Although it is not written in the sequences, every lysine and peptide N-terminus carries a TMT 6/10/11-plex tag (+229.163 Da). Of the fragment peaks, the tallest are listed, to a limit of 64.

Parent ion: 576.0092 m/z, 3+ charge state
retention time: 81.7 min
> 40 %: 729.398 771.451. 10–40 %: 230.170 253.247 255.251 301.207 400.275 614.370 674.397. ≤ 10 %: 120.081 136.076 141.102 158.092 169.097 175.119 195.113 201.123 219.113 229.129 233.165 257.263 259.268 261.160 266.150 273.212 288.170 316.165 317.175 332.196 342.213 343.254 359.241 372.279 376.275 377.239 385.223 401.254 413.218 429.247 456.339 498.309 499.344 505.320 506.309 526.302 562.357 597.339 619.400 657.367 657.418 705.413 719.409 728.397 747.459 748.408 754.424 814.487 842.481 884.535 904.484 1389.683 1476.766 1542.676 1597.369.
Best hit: AVVDDILPPAFLAR
Probability: 99%
PTMs: only the fixed ones
Formula: C78[13C]4H133N18[15N]O21
Calculated monoisotopic mass: 1725.0028 Da
Precursor mass error: +1.7 ppm
Share of listed intensity explained: 78%
Bond coverage: 11 of 13
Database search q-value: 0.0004
From protein: Peptide chain release factor 1 (KIW84_041984, A0A9D5AQ11)
Protein's organism: Pisum sativum
Observed mass: 1725.006 Da
Order taken from the database: P9-A10, L12-A13
Interpreted peaks:
- immonium F, 120.08
- PA-CO internal, 141.10
- y1-NH3, 158.09
- PA internal, 169.10
- y1, 175.12
- PP internal, 195.11
- AF internal, 219.11
- y2-NH3, 229.13
- tag ion, 230.17
- FL-CO internal, 233.17
- FL internal, 261.16
- PPA internal, 266.15
- a1, 273.21
- b1, 301.21
- PAF internal, 316.17
- AFL internal, 332.20
- y3-NH3, 342.21
- y3, 359.24
- a2, 372.28
- b2, 400.28
- PPAF internal, 413.22
- PAFL internal, 429.25
- b3, 499.34
- y4, 506.31
- PPAFL internal, 526.30
- PPAFLA internal, 597.34
- b4, 614.37
- y6-NH3, 657.37
- y6, 674.40
- b5, 729.40
- y7-NH3, 754.42
- y7, 771.45
- a6, 814.49
- b6, 842.48
- y8, 884.54

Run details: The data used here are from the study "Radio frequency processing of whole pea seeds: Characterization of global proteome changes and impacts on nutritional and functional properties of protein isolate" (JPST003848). Material from Lathyrus oleraceus subsp. oleraceus was analysed. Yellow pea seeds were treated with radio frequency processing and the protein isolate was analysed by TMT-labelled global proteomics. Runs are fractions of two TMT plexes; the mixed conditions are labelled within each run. Sample conditions: material: seed protein isolate. Protein digestion was performed with trypsin. Acquisition instrument: Q Exactive.